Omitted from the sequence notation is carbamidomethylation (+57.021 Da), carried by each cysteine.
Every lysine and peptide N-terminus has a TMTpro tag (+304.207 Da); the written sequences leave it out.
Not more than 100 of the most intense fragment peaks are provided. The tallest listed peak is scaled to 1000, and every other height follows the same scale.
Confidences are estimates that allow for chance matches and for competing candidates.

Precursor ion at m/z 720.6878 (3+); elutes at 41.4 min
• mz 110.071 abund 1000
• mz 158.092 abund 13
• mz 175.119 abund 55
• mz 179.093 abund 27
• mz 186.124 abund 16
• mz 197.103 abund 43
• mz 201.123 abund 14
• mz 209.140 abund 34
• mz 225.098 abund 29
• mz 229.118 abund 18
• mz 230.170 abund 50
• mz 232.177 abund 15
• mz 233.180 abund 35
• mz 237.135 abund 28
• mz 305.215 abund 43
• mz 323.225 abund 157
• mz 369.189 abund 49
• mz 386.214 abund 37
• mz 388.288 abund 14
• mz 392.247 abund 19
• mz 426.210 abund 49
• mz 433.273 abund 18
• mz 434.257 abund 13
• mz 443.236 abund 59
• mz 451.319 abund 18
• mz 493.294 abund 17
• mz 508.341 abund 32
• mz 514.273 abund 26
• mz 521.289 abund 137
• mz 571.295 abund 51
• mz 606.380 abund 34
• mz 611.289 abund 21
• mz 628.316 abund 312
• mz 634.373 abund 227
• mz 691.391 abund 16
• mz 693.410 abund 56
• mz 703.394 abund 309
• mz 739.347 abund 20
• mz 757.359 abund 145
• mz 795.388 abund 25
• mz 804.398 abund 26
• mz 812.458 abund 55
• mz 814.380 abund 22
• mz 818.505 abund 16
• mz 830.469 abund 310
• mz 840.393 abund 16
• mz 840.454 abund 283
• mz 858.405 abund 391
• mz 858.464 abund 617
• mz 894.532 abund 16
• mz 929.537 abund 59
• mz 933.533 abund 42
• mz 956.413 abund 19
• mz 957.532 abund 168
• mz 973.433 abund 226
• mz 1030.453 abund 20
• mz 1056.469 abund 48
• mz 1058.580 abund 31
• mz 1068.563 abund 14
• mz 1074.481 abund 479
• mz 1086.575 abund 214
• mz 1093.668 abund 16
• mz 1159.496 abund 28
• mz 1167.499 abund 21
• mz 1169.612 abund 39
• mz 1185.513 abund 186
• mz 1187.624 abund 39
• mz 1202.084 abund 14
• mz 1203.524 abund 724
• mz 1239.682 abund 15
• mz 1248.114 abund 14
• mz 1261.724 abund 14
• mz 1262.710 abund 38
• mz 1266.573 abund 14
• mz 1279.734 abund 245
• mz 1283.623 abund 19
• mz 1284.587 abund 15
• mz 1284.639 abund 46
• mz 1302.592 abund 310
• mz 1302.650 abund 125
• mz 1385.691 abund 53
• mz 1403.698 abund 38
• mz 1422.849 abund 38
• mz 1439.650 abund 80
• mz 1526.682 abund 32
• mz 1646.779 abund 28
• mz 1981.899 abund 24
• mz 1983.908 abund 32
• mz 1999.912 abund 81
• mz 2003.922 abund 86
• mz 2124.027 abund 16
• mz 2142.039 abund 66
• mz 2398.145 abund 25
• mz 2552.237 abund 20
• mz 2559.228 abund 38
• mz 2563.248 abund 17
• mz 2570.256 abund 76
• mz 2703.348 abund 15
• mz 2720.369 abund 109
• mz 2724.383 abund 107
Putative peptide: SELSHVETDTEGGAGPGGR - secure
Monoisotopic mass: 2159.0415 Da
Matched intensity: 80%
Measured neutral mass: 2159.042 Da
Order not fixed by the main ion series: P16-G18
Matched peaks:
110.071,imm. H
1203.524,y13
858.464,b5
1074.481,y12
858.405,y10
628.316,y8
1302.592,y14
830.469,a5
703.394,b4-H2O
840.454,b5-H2O
634.373,b3
973.433,y11
1086.575,b7
1185.513,y13-H2O
957.532,b6
757.359,y9
521.289,b2
1302.650,b9
1439.650,y15
929.537,a6
443.236,y5
175.119,y1
1385.691,b10-H2O
571.295,y7
426.210,y5-NH3
369.189,y4-NH3
1056.469,y12-H2O
1284.639,b9-H2O
305.215,cleaved tag
197.103,internal-SH-CO
1169.612,b8-H2O
1187.624,b8
1403.698,b10
386.214,y4
606.380,a3
209.140,internal-HV-CO
1526.682,y16
1058.580,a7
225.098,internal-SH
1646.779,b13
237.135,internal-HV
514.273,y6
795.388,b12++
611.289,y8-NH3
739.347,y9-H2O
956.413,y11-NH3
392.247,b1
229.118,internal-VE
493.294,a2
840.393,y10-H2O
1284.587,y14-H2O
201.123,internal-LS
1068.563,b7-H2O
158.092,y1-NH3

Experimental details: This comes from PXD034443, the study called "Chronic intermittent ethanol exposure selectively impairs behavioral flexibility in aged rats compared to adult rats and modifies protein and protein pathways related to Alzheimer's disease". The sample was prepared from Rattus norvegicus. Sample details: material: hippocampus; time: young adult (8 weeks old at start); tmt mix: ethanol gavage and water gavage rats; fraction: 5. Enzymatic digestion was performed using trypsin. Data were collected on Q Exactive HF.